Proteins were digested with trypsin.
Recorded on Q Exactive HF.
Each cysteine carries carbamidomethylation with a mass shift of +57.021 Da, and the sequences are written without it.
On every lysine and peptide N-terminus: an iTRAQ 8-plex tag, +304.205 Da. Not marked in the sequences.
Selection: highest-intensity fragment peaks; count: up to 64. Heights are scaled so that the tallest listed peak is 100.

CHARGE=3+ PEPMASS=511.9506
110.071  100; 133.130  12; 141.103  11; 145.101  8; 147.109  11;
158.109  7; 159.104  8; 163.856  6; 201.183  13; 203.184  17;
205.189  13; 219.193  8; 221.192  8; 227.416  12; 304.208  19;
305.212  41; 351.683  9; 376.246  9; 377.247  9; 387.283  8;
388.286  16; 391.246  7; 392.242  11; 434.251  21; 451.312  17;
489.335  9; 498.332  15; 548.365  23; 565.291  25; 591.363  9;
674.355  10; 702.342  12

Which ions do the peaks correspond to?
H immonium (110.071), b2+ (565.291), y2+ (548.365), b1+ (434.251), y1+ (451.312), b3+ (702.342), a3+ (674.355), b3++ (351.683)

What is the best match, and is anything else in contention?
EMHFHPK (prob. 90%)

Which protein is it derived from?
Pyruvate carboxylase (PC, A0A8C2RKU1), residues 1130 to 1136.

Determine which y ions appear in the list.
y1 and y2.

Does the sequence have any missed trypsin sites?
No, none.

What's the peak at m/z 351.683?
The ion b3++ accounts for m/z 351.683: the first 3 residues (EMH), charge 2+.